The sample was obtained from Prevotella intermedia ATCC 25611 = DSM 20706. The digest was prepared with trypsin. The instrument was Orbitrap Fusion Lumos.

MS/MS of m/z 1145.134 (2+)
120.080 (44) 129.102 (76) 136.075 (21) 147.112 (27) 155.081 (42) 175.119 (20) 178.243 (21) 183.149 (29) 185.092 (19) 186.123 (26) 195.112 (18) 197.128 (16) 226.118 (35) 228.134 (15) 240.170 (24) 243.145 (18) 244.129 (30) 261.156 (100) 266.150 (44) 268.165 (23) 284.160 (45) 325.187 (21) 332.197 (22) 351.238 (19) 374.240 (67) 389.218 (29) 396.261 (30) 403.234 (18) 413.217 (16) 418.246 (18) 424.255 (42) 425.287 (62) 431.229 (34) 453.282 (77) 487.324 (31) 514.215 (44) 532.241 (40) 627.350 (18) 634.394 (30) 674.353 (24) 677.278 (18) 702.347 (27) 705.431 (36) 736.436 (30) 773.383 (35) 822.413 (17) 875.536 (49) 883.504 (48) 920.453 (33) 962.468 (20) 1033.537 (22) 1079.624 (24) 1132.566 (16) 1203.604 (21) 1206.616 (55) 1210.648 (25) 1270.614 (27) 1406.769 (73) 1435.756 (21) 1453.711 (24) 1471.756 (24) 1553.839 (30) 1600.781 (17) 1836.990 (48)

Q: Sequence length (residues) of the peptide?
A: 22 amino acid residues.

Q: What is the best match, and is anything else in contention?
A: GKGPIPSVFPVGYDGIAFIINK
Match confidence: 99%

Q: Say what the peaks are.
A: y1 = 147.112; y2 = 261.156; y3 = 374.240; y4 = 487.324; y5 = 634.394; y6 = 705.431; y8 = 875.536; y11 = 1210.648; y13 = 1406.769; y14 = 1553.839; y17 = 1836.990; b2 = 186.123; b3 = 243.145; b5 = 453.282; b8 = 736.436; b9 = 883.504; b11 = 1079.624; b15 = 1471.756; y1-H2O = 129.102; y2-NH3 = 244.129; b3-NH3 = 226.118; a5 = 425.287; internal GP = 155.081; internal PS = 185.092; internal PV = 197.128; internal IN = 228.134; internal PSV-H2O = 266.150; internal GPI = 268.165; internal PSV = 284.160; internal IAF = 332.197; internal GIAF = 389.218; internal KGPI = 396.261; internal PSVF = 431.229; internal PVGYD = 532.241; internal PSVFPV = 627.350; Imm-F = 120.080; Imm-Y = 136.075

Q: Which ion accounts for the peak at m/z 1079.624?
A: mz=1079.624; ion=b11; description=the first 11 residues (GKGPIPSVFPV), charge 1+

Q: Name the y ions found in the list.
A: y1, y2, y3, y4, y5, y6, y8, y11, y13, y14 and y17.

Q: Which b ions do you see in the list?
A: b2, b3, b5, b8, b9, b11 and b15.